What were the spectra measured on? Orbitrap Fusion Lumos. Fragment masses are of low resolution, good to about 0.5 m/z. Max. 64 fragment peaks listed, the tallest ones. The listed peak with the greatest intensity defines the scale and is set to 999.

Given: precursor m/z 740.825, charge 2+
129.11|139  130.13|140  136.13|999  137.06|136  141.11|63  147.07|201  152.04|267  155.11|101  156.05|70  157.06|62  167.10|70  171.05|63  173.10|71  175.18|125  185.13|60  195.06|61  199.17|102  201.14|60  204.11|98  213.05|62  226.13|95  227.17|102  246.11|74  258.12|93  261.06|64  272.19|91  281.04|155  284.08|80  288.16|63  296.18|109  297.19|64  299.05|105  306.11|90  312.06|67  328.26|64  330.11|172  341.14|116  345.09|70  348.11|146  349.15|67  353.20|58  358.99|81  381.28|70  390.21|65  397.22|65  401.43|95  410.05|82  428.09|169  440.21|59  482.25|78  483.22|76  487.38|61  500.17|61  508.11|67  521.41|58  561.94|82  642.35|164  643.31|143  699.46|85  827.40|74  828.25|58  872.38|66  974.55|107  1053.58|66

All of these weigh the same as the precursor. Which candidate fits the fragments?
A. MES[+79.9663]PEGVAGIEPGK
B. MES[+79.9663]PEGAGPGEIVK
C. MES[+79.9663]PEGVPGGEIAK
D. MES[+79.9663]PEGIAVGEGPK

Best fit: B
Matched ions (b and y): 6 for A, 9 for B, 5 for C and 6 for D.

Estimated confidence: 0.99
Annotated peaks:
| m/z | ion |
|---|---|
| 129.11 | y1-H2O |
| 130.13 | y1-NH3 |
| 147.07 | y1 |
| 246.11 | y2 |
| 261.06 | b2 |
| 330.11 | b3-H3PO4 |
| 341.14 | y3-H2O or y7-H2O^2 |
| 358.99 | y3 |
| 410.05 | b3-H2O |
| 428.09 | b3 |
| 561.94 | y12-H3PO4^2 |
| 642.35 | y6 |
| 699.46 | y7 |
| 827.40 | y9 |
| 1053.58 | y11 |